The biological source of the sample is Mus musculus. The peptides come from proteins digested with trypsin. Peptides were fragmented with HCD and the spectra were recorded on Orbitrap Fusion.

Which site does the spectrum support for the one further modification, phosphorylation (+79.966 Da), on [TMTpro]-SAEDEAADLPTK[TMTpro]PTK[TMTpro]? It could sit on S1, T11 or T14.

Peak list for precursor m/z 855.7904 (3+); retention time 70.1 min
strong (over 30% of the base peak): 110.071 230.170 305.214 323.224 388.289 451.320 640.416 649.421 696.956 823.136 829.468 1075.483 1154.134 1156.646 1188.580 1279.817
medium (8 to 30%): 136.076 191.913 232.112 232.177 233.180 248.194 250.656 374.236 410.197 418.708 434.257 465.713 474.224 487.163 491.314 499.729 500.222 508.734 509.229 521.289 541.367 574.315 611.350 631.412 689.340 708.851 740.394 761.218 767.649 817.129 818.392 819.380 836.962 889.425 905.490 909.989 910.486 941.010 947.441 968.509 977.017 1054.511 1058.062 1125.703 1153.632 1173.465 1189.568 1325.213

The evidence from y6 2+ at 640.416, y7 2+ at 696.956 and y6 at 1279.817 fits S1 and not T11. The assignment to S1 agrees with y6 2+ at 640.416, y3 at 649.421 and y7 2+ at 696.956, while the assignment to T14 does not. S1 carries the modification: [TMTpro]-S[Phospho]AEDEAADLPTK[TMTpro]PTK[TMTpro].

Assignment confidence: high, 99%
Fragment assignments: 305.214 [whole tag]; 451.320 [y1]; 541.367 [y4 2+]; 574.315 [b3-H3PO4]; 631.412 [y3-H2O]; 640.416 [y6 2+]; 649.421 [y3]; 689.340 [b4-H3PO4]; 696.956 [y7 2+]; 818.392 [b5-H3PO4]; 823.136 [precursor-H3PO4 3+]; 889.425 [b6-H3PO4]; 909.989 [b12-H3PO4 2+]; 910.486 [b12-H3PO4 2+ isotope]; 1075.483 [b8-H3PO4]; 1173.465 [b8]; 1188.580 [b9-H3PO4]; 1279.817 [y6]